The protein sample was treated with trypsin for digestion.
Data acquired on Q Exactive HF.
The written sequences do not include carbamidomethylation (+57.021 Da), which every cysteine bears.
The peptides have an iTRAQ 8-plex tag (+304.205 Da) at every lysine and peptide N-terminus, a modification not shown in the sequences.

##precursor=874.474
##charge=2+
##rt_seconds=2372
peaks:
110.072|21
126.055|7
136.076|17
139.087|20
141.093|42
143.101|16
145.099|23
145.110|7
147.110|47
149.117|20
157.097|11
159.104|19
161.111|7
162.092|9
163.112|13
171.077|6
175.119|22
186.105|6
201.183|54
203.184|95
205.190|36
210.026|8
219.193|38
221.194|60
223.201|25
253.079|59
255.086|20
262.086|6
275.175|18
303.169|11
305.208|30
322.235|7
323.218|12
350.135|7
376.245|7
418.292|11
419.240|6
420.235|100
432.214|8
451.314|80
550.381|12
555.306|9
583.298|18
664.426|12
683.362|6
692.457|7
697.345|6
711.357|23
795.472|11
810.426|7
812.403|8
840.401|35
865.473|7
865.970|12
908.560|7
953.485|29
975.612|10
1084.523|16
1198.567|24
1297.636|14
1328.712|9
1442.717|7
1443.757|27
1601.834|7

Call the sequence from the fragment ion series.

The precursor, m/z 874.474 with charge state 2+, has neutral mass 1746.933 Da.

y series (read from the C-terminus; start 19.018, water plus a proton):
y1 451.314: +432.296 = K(+304.21)
y2 550.381: +99.067 = V
y3 664.426: +114.045 = N
y4 795.472: +131.046 = M
y5 908.560: +113.088 = L/I
y(n) 1328.712: +420.152 = an unread stretch
From the last y ion up to MH+: 419.23 = D with the terminal +304.21

b ions, from the N-terminus, starting at a proton (1.007):
b1 420.235: +419.228 = D with the terminal +304.21
b2 583.298: +163.063 = Y
b3 711.357: +128.059 = Q
b4 840.401: +129.044 = E
b5 953.485: +113.084 = L/I
b6 1084.523: +131.038 = M
b7 1198.567: +114.044 = N
b8 1297.636: +99.069 = V
Last b ion to whole peptide (MH+, less water): 432.29 = K(+304.21)

The spectrum matches DYQELMNVK, whose calculated mass is 1746.944 Da. Note that the steps do not separate L from I.

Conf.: 99%
Marked peaks:
451.314,y(1)
550.381,y(2)
664.426,y(3)
795.472,y(4)
908.560,y(5)
1328.712,y(8)
420.235,b(1)
583.298,b(2)
711.357,b(3)
840.401,b(4)
953.485,b(5)
1084.523,b(6)
1198.567,b(7)
1297.636,b(8)
555.306,a(2)
683.362,a(3)
812.403,a(4)
865.473,p-H2O^2
865.970,p-NH3^2
136.076,imm Y